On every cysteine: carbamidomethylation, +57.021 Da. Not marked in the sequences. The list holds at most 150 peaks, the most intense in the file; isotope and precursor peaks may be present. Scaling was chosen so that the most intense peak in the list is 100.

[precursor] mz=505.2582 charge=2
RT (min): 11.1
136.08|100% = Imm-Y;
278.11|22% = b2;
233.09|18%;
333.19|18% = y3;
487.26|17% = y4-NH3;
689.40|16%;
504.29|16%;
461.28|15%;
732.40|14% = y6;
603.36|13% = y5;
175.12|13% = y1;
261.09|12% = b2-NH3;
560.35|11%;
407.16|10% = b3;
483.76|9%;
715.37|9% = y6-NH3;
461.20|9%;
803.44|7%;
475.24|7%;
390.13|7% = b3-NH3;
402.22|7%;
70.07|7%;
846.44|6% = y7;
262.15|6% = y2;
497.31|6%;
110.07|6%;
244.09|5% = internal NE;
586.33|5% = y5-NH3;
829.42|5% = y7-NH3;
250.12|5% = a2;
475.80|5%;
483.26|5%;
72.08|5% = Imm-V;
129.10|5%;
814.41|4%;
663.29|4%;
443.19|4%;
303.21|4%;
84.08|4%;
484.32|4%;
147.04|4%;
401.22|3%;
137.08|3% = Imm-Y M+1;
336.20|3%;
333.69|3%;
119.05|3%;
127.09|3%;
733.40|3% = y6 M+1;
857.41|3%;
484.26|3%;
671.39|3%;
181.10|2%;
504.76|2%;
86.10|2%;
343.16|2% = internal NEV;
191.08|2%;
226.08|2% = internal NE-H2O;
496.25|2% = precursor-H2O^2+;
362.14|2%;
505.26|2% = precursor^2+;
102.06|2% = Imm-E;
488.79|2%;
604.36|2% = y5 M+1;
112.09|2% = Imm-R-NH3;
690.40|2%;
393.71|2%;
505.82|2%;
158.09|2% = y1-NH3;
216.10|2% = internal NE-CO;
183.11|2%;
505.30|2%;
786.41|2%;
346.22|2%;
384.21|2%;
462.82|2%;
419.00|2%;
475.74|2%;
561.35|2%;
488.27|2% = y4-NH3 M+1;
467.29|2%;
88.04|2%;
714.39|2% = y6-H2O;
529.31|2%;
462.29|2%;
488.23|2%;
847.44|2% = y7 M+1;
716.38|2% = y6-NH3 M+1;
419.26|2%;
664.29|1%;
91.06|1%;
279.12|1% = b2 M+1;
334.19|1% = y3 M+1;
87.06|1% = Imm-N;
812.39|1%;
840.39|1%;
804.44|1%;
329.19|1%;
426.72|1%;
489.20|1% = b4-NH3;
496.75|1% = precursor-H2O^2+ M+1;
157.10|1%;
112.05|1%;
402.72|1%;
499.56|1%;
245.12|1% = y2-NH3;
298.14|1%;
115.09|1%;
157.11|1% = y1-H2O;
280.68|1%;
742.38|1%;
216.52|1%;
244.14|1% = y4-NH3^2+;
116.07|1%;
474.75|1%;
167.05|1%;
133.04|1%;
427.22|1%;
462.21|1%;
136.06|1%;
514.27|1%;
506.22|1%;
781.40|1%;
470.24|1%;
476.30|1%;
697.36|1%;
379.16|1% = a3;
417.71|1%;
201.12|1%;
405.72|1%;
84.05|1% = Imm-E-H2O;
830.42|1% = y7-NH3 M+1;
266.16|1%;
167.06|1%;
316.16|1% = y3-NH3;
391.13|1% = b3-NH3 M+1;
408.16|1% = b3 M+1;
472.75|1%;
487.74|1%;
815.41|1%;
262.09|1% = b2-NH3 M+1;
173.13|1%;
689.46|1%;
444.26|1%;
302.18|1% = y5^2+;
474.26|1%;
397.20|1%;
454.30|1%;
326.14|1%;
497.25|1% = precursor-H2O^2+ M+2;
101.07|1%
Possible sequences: {"YNEVK[+43.0058]ASR": "likely, 80%"}

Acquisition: Organism: Candidatus Nitrospira inopinata. Digested with trypsin. Instrument: Q Exactive HF (fragmentation by HCD).